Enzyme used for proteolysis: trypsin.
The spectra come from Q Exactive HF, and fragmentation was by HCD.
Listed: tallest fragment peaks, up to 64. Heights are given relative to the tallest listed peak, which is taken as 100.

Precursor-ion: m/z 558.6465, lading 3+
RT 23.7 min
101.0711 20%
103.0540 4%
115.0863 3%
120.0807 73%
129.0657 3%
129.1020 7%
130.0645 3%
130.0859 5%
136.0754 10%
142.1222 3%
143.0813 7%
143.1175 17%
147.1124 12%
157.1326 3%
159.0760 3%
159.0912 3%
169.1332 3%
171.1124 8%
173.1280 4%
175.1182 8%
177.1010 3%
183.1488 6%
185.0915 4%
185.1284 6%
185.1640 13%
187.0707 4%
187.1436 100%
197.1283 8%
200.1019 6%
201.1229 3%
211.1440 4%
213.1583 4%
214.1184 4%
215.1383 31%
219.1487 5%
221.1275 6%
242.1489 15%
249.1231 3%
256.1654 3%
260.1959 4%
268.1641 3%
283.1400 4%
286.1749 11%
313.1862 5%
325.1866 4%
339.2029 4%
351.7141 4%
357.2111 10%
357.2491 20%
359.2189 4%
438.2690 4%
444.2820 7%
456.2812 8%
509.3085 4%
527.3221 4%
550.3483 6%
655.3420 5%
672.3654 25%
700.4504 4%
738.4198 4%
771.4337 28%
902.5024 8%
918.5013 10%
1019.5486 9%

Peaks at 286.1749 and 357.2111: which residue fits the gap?
Gap of 71.0362 observed, consistent with residue mass 71.0371 for alanine (A).

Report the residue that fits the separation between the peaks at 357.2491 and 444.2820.
The spacing comes out at 87.0329. That corresponds to serine (S), residue mass 87.0320.

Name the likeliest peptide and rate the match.
1. TLAAVAQTFVNNSPLK | very strong

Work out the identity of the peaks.
101.0711 imm(Q), 115.0863 internal-AA-CO, 120.0807 imm(F), 129.1020 y1-H2O, 130.0859 y1-NH3, 143.0813 internal-AA, 143.1175 internal-AV-CO, 147.1124 y1, 157.1326 internal-LA-CO, 171.1124 internal-AV, 183.1488 internal-PL-CO, 185.0915 internal-SP, 185.1284 internal-LA, 187.1436 a2, 197.1283 b2-H2O, 200.1019 internal-AQ, 211.1440 internal-PL, 214.1184 internal-VN, 215.1383 b2, 221.1275 internal-TF-CO, 242.1489 internal-AAV, 249.1231 internal-TF, 256.1654 internal-LAA, 260.1959 y2, 268.1641 b3-H2O, 286.1749 b3, 313.1862 internal-AAVA, 339.2029 b4-H2O, 357.2111 b4, 357.2491 y3, 438.2690 b5-H2O, 444.2820 y4, 456.2812 b5, 509.3085 b6-H2O, 527.3221 b6, 655.3420 y6-NH3, 672.3654 y6, 771.4337 y7, 918.5013 y8, 1019.5486 y9

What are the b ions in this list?
b2, b3, b4, b5 and b6.

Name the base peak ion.
That's a2 at m/z 187.1436, in other words the first 2 residues (TL), charge 1+, minus CO.

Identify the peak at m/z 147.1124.
m/z 147.1124: y1, the last residue (K), charge 1+.